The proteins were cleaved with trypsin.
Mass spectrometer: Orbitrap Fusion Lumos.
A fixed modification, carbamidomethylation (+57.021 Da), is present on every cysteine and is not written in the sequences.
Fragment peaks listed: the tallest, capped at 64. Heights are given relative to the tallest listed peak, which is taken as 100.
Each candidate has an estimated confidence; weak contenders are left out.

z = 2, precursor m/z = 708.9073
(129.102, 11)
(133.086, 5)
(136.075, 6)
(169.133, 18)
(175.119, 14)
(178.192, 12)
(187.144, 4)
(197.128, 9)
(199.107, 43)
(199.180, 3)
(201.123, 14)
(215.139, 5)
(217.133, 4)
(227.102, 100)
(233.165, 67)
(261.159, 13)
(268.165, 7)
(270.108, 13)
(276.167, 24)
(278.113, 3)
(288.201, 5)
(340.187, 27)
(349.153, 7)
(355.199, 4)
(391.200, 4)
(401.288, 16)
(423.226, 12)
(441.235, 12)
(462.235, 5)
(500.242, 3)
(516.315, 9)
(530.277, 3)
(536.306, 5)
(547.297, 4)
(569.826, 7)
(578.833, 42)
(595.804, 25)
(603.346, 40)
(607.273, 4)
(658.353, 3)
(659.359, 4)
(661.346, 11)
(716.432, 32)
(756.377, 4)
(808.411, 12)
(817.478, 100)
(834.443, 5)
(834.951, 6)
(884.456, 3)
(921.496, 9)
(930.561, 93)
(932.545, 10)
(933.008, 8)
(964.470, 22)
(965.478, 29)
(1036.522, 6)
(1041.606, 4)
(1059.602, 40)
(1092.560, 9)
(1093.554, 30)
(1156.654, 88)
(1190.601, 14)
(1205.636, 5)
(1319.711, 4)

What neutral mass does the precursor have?
Subtract 1.00728 from the m/z and multiply the result by 2: 1415.800 Da.

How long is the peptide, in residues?
Peptide length = 12 residues.

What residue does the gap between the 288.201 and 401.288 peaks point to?
The peaks are 113.087 apart, matching leucine or isoleucine (L/I) with residue mass 113.084.

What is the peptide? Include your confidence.
FIPEITISDILR
Conf.: 99%
Competing matches: none in contention

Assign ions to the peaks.
* 817.478 = y7
* 227.102 = int(PE)
* 930.561 = y8
* 1156.654 = y10
* 233.165 = a2
* 199.107 = int(PE-CO)
* 578.833 = y10²⁺
* 603.346 = y5
* 1059.602 = y9
* 716.432 = y6
* 340.187 = int(IPE)
* 401.288 = y3
* 175.119 = y1
* 201.123 = int(IS)
* 261.159 = b2
* 441.235 = int(PEIT)
* 516.315 = y4
* 197.128 = int(IT-H2O)
* 569.826 = y10-H2O²⁺
* 215.139 = int(IT)
* 288.201 = y2
* 187.144 = int(IT-CO)
* 1041.606 = y9-H2O